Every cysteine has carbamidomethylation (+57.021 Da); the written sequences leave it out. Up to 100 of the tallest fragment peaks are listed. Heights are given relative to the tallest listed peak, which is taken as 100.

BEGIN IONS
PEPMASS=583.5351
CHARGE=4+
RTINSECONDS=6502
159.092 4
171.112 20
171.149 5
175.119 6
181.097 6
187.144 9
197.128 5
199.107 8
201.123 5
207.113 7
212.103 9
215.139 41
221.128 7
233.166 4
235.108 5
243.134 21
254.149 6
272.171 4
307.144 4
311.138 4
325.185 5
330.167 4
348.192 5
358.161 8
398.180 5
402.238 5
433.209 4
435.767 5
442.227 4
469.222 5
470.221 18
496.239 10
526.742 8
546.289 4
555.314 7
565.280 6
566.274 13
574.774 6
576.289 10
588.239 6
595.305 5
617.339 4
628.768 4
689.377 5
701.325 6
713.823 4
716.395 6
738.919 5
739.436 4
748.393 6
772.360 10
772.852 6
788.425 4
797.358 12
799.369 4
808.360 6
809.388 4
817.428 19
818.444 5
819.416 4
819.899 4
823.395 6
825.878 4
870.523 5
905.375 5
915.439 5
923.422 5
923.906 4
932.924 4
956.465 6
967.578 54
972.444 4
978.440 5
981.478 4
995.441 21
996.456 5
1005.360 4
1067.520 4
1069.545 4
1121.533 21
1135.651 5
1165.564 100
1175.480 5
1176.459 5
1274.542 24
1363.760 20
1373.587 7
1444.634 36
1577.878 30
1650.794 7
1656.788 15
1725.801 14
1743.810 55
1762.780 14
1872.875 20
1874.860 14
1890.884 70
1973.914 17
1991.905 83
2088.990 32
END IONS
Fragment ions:
mz,ion
171.112,int. VA
181.097,int. PT-H2O
199.107,int. PT
201.123,int. SL
207.113,int. FS-CO
215.139,a2
235.108,int. FS
243.134,b2
348.192,int. FSL
398.180,y7++
433.209,int. PTFS
496.239,y4
546.289,int. PTFSL
588.239,y11++
628.768,y12-H2O++
713.823,y14-H2O++
772.360,y15++
788.425,b7
819.899,y16-H2O++
996.456,y19++
1005.360,y9
1175.480,y11
1274.542,y12
1373.587,y13
1444.634,y14
1650.794,b16
1656.788,y16
1725.801,y17-H2O
1743.810,y17
1872.875,y18-H2O
1874.860,b19-H2O
1890.884,y18
1973.914,y19-H2O
1991.905,y19
2088.990,y20
Best hit: LEPTFSLVAVVGLGDNNAGYEK plus a calcium ion in place of two protons (+37.947 Da), site not determined
Posterior probability: 90%

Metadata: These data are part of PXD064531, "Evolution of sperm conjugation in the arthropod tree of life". The sample was digested using trypsin. What were the spectra measured on? Orbitrap Fusion Lumos.